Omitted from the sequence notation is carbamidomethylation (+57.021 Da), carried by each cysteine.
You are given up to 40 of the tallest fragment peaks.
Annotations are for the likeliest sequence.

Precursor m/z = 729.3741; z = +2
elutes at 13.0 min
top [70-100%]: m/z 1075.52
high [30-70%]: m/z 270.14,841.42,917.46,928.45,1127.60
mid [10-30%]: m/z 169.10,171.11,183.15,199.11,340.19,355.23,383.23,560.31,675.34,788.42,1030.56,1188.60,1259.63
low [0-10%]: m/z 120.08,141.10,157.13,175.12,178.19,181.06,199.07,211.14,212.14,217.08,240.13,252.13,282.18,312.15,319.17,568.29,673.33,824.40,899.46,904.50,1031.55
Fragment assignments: {"F immonium": 120.08, "int(PA-CO)": 141.10, "int(PA)": 169.10, "a2": 171.11, "y1": 175.12, "b2": 199.11, "b3-H2O": 252.13, "b3": 270.14, "int(PAI)": 282.18, "a4": 355.23, "b4": 383.23, "y5": 673.33, "y7-NH3": 824.40, "y7": 841.42, "y8": 928.45, "y9": 1075.52, "y10": 1188.60, "y11": 1259.63}
Peptide candidates:
- TPAIFSPAFYTSR (prob. 0.99)
Modified residues: none
Formula: C69H100N16O19
Monoisotopic mass: 1456.7351 Da
Mass error: -1.0 ppm
Intensity explained: 61%
Neutral mass: 1456.734 Da
Order not fixed by the main ion series: T1-P2, P7-A8, F9-S12
Probably mixed in: ESLPIEIDQLSGR (2+), giving b2 217.08, y3 319.17, y5 560.31, y6 675.34, y7 788.42, y8 917.46, y10 1127.60

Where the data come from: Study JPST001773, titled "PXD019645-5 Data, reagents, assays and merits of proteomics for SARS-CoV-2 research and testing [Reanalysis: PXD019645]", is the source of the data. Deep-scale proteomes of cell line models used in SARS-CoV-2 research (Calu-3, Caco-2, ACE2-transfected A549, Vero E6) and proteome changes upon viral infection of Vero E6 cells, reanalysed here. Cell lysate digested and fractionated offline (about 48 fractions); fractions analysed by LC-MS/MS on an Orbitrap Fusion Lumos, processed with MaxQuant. The peptides come from proteins digested with trypsin. Acquisition was done on Orbitrap Fusion Lumos.